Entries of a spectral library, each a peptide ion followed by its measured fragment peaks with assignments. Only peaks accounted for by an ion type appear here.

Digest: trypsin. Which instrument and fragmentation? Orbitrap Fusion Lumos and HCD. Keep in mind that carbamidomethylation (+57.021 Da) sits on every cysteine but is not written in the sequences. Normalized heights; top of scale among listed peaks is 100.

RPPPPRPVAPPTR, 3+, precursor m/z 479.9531
157.108 35 y1-H2O
175.118 24 y1
254.160 7 b2
351.213 24 b3
427.915 11 y12 3+
470.269 7 y4
474.277 53 parent-NH3 3+
484.792 27 b9 2+
535.810 8 y10-NH3 2+
541.310 11 y5
544.322 11 y10 2+
592.847 25 y11 2+
632.369 10 b12 2+
632.864 12 y12-NH3 2+
641.373 100 y12 2+
684.394 8 b6-NH3
737.429 39 y7
Match confidence: confident, 99%

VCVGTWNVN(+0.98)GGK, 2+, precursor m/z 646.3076
129.102 19 y1-H2O
130.086 8 y1-NH3
133.042 6 immonium C(cam)
147.112 14 y1
232.111 31 a2
260.106 85 b2
261.155 13 y3
359.175 11 b3
376.182 43 y4
416.196 7 b4
475.249 12 y5
589.292 17 y6
596.771 7 y11 2+
775.373 19 y7
876.421 15 y8
915.429 13 y9-H2O
933.439 100 y9
1014.500 14 y10-H2O
1032.507 69 y10
1192.533 7 y11
Match confidence: confident, 99%